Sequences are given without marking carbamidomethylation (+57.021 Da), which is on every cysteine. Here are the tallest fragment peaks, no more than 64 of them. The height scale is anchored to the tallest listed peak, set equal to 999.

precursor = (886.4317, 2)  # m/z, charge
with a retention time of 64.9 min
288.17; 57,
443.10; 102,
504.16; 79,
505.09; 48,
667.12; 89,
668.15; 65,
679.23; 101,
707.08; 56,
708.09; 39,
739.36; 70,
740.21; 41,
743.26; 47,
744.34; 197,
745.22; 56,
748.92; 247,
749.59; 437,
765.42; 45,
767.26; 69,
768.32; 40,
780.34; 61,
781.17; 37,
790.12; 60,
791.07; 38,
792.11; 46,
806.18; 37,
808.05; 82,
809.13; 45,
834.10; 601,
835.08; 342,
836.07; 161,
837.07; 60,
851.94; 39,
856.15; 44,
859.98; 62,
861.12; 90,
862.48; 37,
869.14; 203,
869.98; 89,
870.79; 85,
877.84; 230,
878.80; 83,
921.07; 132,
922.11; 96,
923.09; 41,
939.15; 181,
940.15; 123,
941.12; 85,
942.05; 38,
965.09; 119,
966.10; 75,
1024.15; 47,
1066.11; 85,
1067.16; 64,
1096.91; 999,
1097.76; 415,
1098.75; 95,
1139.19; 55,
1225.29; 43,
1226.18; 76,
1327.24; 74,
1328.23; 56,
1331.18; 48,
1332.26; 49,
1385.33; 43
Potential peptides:
- QGLFTSDQDLYTDLR	0.90
Modifications: none | Calculated monoisotopic mass: 1770.8424 Da | Mass error: +3.6 ppm | Matched intensity: 10% | Bonds covered: 5 of 14 | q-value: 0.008 | Precursor neutral mass: 1770.849 Da
Ion assignments:
288.17; 57 "y2",
443.10; 102 "none",
504.16; 79 "y4",
505.09; 48 "none",
667.12; 89 "y5",
668.15; 65 "none",
679.23; 101 "none",
707.08; 56 "none",
708.09; 39 "none",
739.36; 70 "none",
740.21; 41 "none",
743.26; 47 "none",
744.34; 197 "none",
745.22; 56 "none",
748.92; 247 "none",
749.59; 437 "b7",
765.42; 45 "none",
767.26; 69 "none",
768.32; 40 "none",
780.34; 61 "y6",
781.17; 37 "y6 isotope",
790.12; 60 "none",
791.07; 38 "none",
792.11; 46 "none",
806.18; 37 "none",
808.05; 82 "none",
809.13; 45 "none",
834.10; 601 "none",
835.08; 342 "none",
836.07; 161 "none",
837.07; 60 "none",
851.94; 39 "none",
856.15; 44 "none",
859.98; 62 "none",
861.12; 90 "none",
862.48; 37 "none",
869.14; 203 "none",
869.98; 89 "none",
870.79; 85 "none",
877.84; 230 "none",
878.80; 83 "none",
921.07; 132 "none",
922.11; 96 "none",
923.09; 41 "none",
939.15; 181 "none",
940.15; 123 "none",
941.12; 85 "none",
942.05; 38 "none",
965.09; 119 "none",
966.10; 75 "none",
1024.15; 47 "none",
1066.11; 85 "none",
1067.16; 64 "none",
1096.91; 999 "none",
1097.76; 415 "none",
1098.75; 95 "none",
1139.19; 55 "none",
1225.29; 43 "none",
1226.18; 76 "none",
1327.24; 74 "none",
1328.23; 56 "none",
1331.18; 48 "none",
1332.26; 49 "none",
1385.33; 43 "none"

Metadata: Enzyme: trypsin. Fragmentation technique: CID. Fragment tolerance: 0.5 m/z.